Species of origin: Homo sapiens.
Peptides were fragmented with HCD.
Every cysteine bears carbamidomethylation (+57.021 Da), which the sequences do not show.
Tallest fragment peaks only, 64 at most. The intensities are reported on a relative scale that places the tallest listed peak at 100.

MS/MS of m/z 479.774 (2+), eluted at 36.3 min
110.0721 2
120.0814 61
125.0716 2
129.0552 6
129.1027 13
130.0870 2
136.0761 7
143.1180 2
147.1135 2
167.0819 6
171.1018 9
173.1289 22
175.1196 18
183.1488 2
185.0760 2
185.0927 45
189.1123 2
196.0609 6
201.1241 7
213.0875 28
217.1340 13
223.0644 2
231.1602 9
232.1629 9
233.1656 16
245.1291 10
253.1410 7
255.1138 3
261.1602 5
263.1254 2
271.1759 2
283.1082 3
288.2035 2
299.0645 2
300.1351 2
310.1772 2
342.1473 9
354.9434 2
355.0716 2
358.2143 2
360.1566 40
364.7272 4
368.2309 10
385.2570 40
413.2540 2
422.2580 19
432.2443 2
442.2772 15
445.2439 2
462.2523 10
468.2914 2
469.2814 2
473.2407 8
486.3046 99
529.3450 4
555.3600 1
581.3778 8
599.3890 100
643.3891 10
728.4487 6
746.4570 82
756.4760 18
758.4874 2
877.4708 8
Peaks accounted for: 175.1196: y_1 +R, 288.2035: y_2 +L, 385.2570: y_3 +P, 486.3046: y_4 +T, 599.3890: y_5 +L, 746.4570: y_6 +F, 422.2580: y_7²⁺ +P, 213.0875: b_2 +DP, 360.1566: b_3 +F, 473.2407: b_4 +L, 271.1759: y_2-NH3, 368.2309: y_3-NH3, 468.2914: y_4-H2O, 469.2814: y_4-NH3, 581.3778: y_5-H2O, 728.4487: y_6-H2O, 364.7272: y_6-H2O²⁺, 413.2540: y_7-H2O²⁺, 342.1473: b_3-H2O, 185.0927: a_2, 445.2439: a_4, 217.1340: internal-PF-CO, 233.1656: internal-FL-CO, 245.1291: internal-PF, 261.1602: internal-FL, 358.2143: internal-PFL, 120.0814: F immonium
First choice: DPFLTPLR
Estimated probability: 99%
Modified residues: none | Elemental formula: C45H71N11O12 | Cleavages seen: 7 of 7 | Taxon: Homo sapiens